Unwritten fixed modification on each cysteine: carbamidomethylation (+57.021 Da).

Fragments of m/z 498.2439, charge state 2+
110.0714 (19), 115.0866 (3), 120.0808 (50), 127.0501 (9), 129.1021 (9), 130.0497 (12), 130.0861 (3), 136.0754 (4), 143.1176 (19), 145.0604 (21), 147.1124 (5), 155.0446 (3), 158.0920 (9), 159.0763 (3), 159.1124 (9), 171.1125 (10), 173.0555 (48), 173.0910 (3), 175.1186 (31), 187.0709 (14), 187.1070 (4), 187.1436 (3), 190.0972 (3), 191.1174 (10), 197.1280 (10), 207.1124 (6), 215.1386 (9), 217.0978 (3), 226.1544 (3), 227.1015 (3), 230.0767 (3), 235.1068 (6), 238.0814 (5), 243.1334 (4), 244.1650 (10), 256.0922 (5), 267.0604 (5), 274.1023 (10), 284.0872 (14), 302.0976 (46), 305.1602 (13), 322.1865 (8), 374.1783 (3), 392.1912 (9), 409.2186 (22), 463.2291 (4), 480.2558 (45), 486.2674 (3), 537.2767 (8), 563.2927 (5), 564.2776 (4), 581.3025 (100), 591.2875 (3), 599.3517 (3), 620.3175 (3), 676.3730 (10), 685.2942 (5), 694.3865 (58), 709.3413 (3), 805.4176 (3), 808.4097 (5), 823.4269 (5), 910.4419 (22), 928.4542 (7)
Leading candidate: DGELTASFR (firm)
PTMs: none | Theoretical neutral mass: 994.4720 Da | Intensity explained: 73% | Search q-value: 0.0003 | Precursor neutral mass: 994.473 Da
Fragment assignments:
- y5, 581.3025
- y6, 694.3865
- imm F, 120.0808
- b2, 173.0555
- b3, 302.0976
- y4, 480.2558
- y1, 175.1186
- y3, 409.2186
- a2, 145.0604
- GE internal, 187.0709
- b3-H2O, 284.0872
- y2-NH3, 305.1602
- LT-H2O internal, 197.1280
- a3, 274.1023
- y6-H2O, 676.3730
- LT internal, 215.1386
- y1-NH3, 158.0920
- y3-NH3, 392.1912
- y2, 322.1865
- SF-CO internal, 207.1124
- SF internal, 235.1068
- y7, 823.4269
- y5-H2O, 563.2927
- y4-NH3, 463.2291
- EL internal, 243.1334
- y5-NH3, 564.2776
- LT-CO internal, 187.1436
- y7-H2O, 805.4176
- TA internal, 173.0910
- AS internal, 159.0763
- b2-H2O, 155.0446
- SF-H2O internal, 217.0978

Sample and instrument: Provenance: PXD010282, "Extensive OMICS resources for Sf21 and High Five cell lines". The study covers Spodoptera frugiperda and Trichoplusia ni. The sample: strain: Sf21; material: cells; extract: tryptic peptides, high pH reversed-phase prefractionated; method: MaxQuant Andromeda peak list, HCD FTMS. Digestion protease: trypsin. The software merged each recognised isotope cluster into one peak at charge 1.